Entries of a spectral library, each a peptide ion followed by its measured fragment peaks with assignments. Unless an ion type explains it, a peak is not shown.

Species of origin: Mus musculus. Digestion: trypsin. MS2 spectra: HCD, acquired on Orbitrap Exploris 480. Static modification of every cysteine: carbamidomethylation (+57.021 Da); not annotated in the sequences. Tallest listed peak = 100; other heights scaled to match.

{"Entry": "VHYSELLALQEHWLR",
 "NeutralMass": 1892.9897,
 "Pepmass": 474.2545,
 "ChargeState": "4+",
 "peak_list": {"110.071": [26, "imm H"], "136.075": [21, "imm Y"], "158.092": [12, "y1-NH3"], "159.091": [100, "imm W"], "175.119": [83, "y1"], "237.135": [26, "b2"], "288.202": [12, "y2"], "425.722": [10, "y6-H2O²⁺"], "426.212": [20, "y6-NH3²⁺"], "457.254": [8, "y3-NH3"], "491.265": [24, "y7²⁺"], "526.785": [26, "y8²⁺"], "598.261": [11, "b5-H2O"], "611.341": [29, "y4"], "616.271": [23, "b5"], "729.352": [17, "b6"], "740.379": [28, "y5"], "868.442": [25, "y6"]}}
Confidence in the match: 99%

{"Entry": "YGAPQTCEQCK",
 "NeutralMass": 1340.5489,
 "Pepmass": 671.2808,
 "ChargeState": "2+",
 "peak_list": {"129.102": [63, "y1-H2O"], "130.086": [17, "y1-NH3"], "136.076": [46, "imm Y"], "147.113": [32, "y1"], "193.096": [11, "a2"], "198.123": [11, "internal-PQ-CO"], "221.092": [88, "b2"], "226.118": [37, "internal-PQ"], "292.129": [15, "b3"], "307.143": [21, "y2"], "309.155": [9, "internal-PQT-H2O"], "327.166": [11, "internal-PQT"], "435.202": [9, "y3"], "468.186": [13, "y7-H2O²⁺"], "516.714": [22, "y8-H2O²⁺"], "517.208": [30, "y8-NH3²⁺"], "525.720": [100, "y8²⁺"], "564.241": [11, "y4"], "724.269": [24, "y5"], "825.323": [73, "y6"], "936.356": [19, "y7-NH3"], "953.379": [23, "y7"], "1050.432": [60, "y8"], "1178.502": [9, "y10"]}}
Confidence in the match: 99%

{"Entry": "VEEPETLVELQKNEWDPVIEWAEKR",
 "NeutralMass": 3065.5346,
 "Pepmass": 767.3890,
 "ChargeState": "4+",
 "peak_list": {"159.091": [45, "imm W"], "175.119": [34, "y1"], "201.123": [98, "a2"], "229.118": [100, "b2"], "303.214": [19, "y2"], "328.149": [21, "internal-PET"], "358.162": [15, "b3"], "441.236": [15, "internal-PETL"], "503.292": [17, "y4"], "564.316": [40, "y9²⁺"], "689.372": [37, "y5"], "818.414": [49, "y6"], "931.497": [57, "y7"], "1030.565": [12, "y8"], "1085.554": [15, "y17²⁺"], "1127.619": [84, "y9"], "1242.647": [29, "y10"]}}
Confidence in the match: 99%

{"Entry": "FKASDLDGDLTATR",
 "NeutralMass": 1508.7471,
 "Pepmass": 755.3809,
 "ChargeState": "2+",
 "peak_list": {"120.081": [17, "imm F"], "159.076": [4, "internal-AS"], "175.119": [10, "y1"], "256.092": [9, "internal-ASD-H2O"], "259.142": [6, "b2-NH3"], "274.103": [8, "internal-ASD"], "276.170": [29, "b2"], "329.197": [5, "b3-H2O"], "347.207": [19, "b3"], "448.251": [5, "y4"], "549.271": [6, "b5"], "561.335": [28, "y5"], "681.846": [21, "y13²⁺"], "733.383": [42, "y7"], "848.410": [31, "y8"], "961.493": [35, "y9"], "1076.521": [21, "y10"], "1145.544": [4, "b11-H2O"], "1163.553": [51, "b11"], "1216.580": [8, "b12-H2O"], "1234.590": [100, "b12"]}}
Confidence in the match: 99%